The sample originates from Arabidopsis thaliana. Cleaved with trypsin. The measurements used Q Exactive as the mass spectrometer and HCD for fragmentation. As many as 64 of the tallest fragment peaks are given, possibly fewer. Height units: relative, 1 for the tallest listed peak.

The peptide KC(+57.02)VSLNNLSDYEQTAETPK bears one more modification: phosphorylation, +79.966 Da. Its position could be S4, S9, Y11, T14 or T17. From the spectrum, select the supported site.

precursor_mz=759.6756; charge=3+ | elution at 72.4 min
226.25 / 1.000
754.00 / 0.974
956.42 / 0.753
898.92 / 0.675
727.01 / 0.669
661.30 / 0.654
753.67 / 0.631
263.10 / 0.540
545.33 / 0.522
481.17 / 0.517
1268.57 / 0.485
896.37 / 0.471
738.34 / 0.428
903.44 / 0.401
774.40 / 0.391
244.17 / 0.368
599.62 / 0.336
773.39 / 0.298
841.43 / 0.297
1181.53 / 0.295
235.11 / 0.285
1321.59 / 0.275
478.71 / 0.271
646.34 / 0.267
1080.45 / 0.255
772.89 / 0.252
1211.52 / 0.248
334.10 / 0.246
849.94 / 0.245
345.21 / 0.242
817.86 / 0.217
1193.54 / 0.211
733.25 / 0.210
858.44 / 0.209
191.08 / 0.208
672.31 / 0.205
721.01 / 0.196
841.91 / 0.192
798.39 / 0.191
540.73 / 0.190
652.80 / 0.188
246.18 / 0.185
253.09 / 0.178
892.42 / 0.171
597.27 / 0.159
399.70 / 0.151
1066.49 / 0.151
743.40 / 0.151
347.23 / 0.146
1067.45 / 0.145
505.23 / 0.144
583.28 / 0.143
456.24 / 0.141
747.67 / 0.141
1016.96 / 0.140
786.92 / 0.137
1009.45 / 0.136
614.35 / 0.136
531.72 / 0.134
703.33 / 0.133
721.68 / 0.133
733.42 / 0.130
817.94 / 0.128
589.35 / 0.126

Placement on S4 fits b8++ at 505.23, b7 at 896.37 and y11 at 1268.57; placement on S9 does not. Take b7 at 896.37, y10 at 1181.53 and y11 at 1268.57: this evidence fits S4 and not Y11. Placement on S4 fits b7 at 896.37, y8 at 903.44 and y11 at 1268.57; placement on T14 does not. Site: S4. Peptide: KC(+57.02)VS(+79.97)LNNLSDYEQTAETPK.

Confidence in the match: very strong
Peak assignments: y2 (244.17), y3 (345.21), b7-H3PO4++ (399.70), y4-H2O (456.24), b8++ (505.23), y6 (646.34), b12-H3PO4++ (703.33), precursor-H3PO4+++ (727.01), precursor-H2O+++ (753.67), precursor-NH3+++ (754.00), y7 (774.40), b7-H3PO4 (798.39), b7 (896.37), y8 (903.44), b8 (1009.45), b18-H3PO4++ (1016.96), y10 (1181.53), b10 (1211.52), y11 (1268.57)